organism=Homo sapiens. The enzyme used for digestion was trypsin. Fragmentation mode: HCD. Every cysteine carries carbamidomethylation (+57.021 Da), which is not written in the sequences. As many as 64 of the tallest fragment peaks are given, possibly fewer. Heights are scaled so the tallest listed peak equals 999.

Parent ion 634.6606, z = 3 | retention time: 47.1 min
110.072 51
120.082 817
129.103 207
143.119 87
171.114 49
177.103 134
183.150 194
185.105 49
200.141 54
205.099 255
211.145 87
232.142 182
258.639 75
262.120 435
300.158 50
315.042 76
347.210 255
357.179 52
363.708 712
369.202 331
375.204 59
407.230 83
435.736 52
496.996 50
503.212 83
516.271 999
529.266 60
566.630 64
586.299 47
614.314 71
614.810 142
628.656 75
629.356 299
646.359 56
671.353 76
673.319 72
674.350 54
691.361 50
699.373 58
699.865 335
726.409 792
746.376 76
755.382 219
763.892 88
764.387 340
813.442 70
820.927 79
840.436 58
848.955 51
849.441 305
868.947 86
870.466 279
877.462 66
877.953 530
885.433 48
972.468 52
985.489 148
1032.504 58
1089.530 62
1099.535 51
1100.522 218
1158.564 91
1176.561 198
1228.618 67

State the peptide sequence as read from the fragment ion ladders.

The precursor sits at m/z 634.6606 with charge 3+, so the neutral mass is 1900.960 Da.

y ions in order from the C-terminus, measured from water plus a proton (19.018):
y2 232.142: +213.124 = a gap (could be G + R, or N + V, in either order)
y3 369.202: +137.060 = H
y4 516.271: +147.069 = F
y5 629.356: +113.085 = L/I
y6 726.409: +97.053 = P
y7 813.442: +87.033 = S
y8 870.466: +57.024 = G
y9 985.489: +115.023 = tentatively D
y10 1100.522: +115.033 = D
y11 1228.618: +128.096 = K
Taking the last y ion from MH+ leaves 673.35 = an open gap

b ions in order from the N-terminus, measured from a proton (1.007):
b2 205.099: +204.092 = a gap (could be F + G, in either order)
b3 262.120: +57.021 = G
b4 375.204: +113.084 = L/I
b? 674.350: +299.146 = a gap (could be L/I + W, in either order)
b? 1032.504: +358.154 = an open gap
b? 1089.530: +57.026 = G
b? 1176.561: +87.031 = S

These steps get as far as <204.092>GL<299.146>KD<115.023>GSPLFH<213.124>, leaving the gaps open. L stands for leucine or isoleucine, which have the same mass.

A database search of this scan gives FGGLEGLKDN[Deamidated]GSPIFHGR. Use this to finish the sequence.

Gap 204.092 -> FG (204.090)
Gap 299.146 -> EGL (299.148)
Gap 115.023 -> N[Deamidated] (115.027)
Gap 213.124 -> GR (213.123)
Peptide mass: 1900.943 Da (calculated).

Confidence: 0.99
Matched peaks: 110.07 = Imm-H; 120.08 = Imm-F; 143.12 = internal-GL-28; 171.11 = internal-GL; 177.10 = a2; 183.15 = internal-PI-28; 185.11 = y3^2; 205.10 = b2; 211.15 = internal-PI; 232.14 = y2; 258.64 = y4^2; 262.12 = b3; 300.16 = internal-GLE; 347.21 = a4; 357.18 = internal-GGLE; 363.71 = y6^2; 369.20 = y3; 375.20 = b4; 407.23 = y7^2; 435.74 = y8^2; 516.27 = y4; 566.63 = y16^3; 614.81 = y11^2; 628.66 = parent-18^3; 629.36 = y5; 646.36 = a7; 671.35 = y12^2; 674.35 = b7; 699.87 = y13^2; 726.41 = y6; 755.38 = y14-18^2; 764.39 = y14^2; 813.44 = y7; 820.93 = y15^2; 840.44 = y16-18^2; 849.44 = y16^2; 868.95 = y17-18^2; 870.47 = y8; 877.95 = y17^2; 985.49 = y9; 1032.50 = b10; 1089.53 = b11; 1100.52 = y10; 1176.56 = b12; 1228.62 = y11